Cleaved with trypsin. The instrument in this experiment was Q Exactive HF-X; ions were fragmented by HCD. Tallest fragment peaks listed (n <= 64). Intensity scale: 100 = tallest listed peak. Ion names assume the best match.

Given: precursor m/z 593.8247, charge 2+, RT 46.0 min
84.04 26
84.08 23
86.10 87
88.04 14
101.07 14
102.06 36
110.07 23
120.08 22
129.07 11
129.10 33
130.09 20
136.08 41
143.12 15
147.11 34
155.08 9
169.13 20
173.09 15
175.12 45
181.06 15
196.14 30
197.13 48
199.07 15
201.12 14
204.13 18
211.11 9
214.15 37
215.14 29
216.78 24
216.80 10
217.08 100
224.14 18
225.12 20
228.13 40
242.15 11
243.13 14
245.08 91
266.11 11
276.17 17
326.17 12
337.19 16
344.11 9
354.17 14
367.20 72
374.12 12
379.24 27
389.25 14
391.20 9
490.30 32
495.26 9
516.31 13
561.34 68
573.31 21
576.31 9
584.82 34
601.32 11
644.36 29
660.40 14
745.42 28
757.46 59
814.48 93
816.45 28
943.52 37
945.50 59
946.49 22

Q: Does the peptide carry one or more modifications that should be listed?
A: Nope.

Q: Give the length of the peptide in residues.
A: The peptide has 10 residues.

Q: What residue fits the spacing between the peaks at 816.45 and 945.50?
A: Gap of 129.05 observed, consistent with residue mass 129.04 for glutamate (E).

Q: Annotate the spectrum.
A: y1 +R (175.12); y4 +ELV (516.31); y6 +TQ (745.42); y7 +A (816.45); y8 +E (945.50); b2 +QI (242.15); b2-H2O (224.14); b2-NH3 (225.12); b3-NH3 (354.17); a1 (101.07); a2 (214.15); prec-H2O^2 (584.82); immonium E-H2O (84.04); immonium L/I (86.10); immonium E (102.06)

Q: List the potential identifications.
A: QIEATQELVR
Confidence: almost certain

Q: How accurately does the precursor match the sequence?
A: That is an error of -0.4 ppm, since the calculated m/z is 593.8250.